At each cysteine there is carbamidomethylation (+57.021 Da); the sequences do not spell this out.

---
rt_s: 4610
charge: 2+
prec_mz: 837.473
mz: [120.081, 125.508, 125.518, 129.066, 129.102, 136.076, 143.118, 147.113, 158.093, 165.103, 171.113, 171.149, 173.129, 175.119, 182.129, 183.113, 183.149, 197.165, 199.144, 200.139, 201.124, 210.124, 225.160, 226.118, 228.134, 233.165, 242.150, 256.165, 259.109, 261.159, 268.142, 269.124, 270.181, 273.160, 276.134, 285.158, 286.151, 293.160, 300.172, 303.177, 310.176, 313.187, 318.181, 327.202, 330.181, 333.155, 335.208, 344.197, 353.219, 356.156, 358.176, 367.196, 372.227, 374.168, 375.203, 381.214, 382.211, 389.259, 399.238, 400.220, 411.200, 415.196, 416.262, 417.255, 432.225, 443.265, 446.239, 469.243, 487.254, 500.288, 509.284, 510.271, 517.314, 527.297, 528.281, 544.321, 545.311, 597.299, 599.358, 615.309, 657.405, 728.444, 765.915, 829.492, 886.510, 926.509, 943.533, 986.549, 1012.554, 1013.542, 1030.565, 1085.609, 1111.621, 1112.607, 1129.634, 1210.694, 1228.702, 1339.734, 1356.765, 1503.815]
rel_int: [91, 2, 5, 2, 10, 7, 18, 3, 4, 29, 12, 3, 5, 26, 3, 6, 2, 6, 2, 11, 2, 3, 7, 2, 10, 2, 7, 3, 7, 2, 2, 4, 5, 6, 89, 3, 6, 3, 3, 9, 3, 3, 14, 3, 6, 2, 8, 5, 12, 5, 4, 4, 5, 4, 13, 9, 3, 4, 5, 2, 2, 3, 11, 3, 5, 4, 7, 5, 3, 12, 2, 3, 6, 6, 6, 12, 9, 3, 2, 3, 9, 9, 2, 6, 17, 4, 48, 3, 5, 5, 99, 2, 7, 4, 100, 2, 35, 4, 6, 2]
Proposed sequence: GIFQVVSGGTALQLQR (0.99)
Modified residues: none | Elemental formula: C74H124N22O22 | Bonds covered: 14 of 15 | Observed mass: 1672.931 Da
Interpreted peaks: y_11 1129.634; y_10 1030.565; imm(F) 120.081; internal-FQ 276.134; y_9 943.533; y_12 1228.702; y_1 175.119; a_2 143.118; y_8 886.510; b_3 318.181; internal-FQV 375.203; y_4 544.321; b_2 171.113; y_3 416.262; internal-QV-CO 200.139; internal-QV 228.134; y_6 728.444; y_5 657.405; y_2 303.177; b_5 545.311; b_4 446.239; y_11-H2O 1111.621; internal-LQ 242.150; b_5-NH3 528.281; y_13 1356.765; y_7 829.492; y_2-NH3 286.151; b_5-H2O 527.297; a_5 517.314; y_10-H2O 1012.554; y_10-NH3 1013.542; y_3-NH3 399.238; y_13-NH3 1339.734; y_9-NH3 926.509; b_12-H2O 1112.607; y_1-NH3 158.093; internal-ALQ 313.187; internal-VV-CO 171.149; b_3-H2O 300.172; internal-QVV 327.202; internal-IF 261.159; internal-IF-CO 233.165; y_12-H2O 1210.694; internal-VV 199.144

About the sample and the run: enzyme=trypsin. Run on Q Exactive, fragmented with HCD.